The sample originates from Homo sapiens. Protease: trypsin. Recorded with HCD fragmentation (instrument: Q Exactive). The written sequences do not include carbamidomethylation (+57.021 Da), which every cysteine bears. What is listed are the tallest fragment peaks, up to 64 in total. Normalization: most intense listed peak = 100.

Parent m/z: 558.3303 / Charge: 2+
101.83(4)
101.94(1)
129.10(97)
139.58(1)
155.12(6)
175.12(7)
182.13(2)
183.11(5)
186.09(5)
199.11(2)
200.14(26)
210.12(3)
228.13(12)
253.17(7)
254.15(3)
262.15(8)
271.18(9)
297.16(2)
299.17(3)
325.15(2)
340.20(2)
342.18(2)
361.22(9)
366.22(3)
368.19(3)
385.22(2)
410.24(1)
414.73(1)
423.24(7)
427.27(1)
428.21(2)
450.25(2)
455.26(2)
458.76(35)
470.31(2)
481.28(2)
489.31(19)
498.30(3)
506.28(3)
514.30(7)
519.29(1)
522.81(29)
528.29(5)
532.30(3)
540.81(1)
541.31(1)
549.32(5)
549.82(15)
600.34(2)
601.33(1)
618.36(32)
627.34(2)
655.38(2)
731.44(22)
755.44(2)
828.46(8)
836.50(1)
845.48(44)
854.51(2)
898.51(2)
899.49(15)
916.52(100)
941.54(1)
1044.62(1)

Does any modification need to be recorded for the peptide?
No, none to report.

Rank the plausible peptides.
AKANLEKVSR
Certainty: confident, 99%

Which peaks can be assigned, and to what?
175.12: y1, 182.13: b2-H2O, 183.11: b2-NH3, 186.09: int AN, 200.14: b2, 228.13: int NL, 253.17: b3-H2O, 254.15: b3-NH3, 262.15: y2, 271.18: b3, 299.17: int ANL, 361.22: y3, 366.22: y6²⁺, 368.19: b4-NH3, 385.22: b4, 414.73: y7-NH3²⁺, 423.24: y7²⁺, 427.27: int KANL, 428.21: int ANLE, 450.25: y8-NH3²⁺, 458.76: y8²⁺, 470.31: a5, 481.28: b5-NH3, 489.31: y4, 498.30: b5, 514.30: y9-NH3²⁺, 522.81: y9²⁺, 549.32: precursor-H2O²⁺, 549.82: precursor-NH3²⁺, 600.34: y5-H2O, 601.33: y5-NH3, 618.36: y5, 627.34: b6, 731.44: y6, 755.44: b7, 828.46: y7-NH3, 836.50: b8-H2O, 845.48: y7, 854.51: b8, 898.51: y8-H2O, 899.49: y8-NH3, 916.52: y8, 941.54: b9, 1044.62: y9

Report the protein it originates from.
Myosin-6 (MYH6, P13533), residues 1243 to 1252.

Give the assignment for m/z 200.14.
That's b2 at m/z 200.14, in other words the first 2 residues (AK), charge 1+.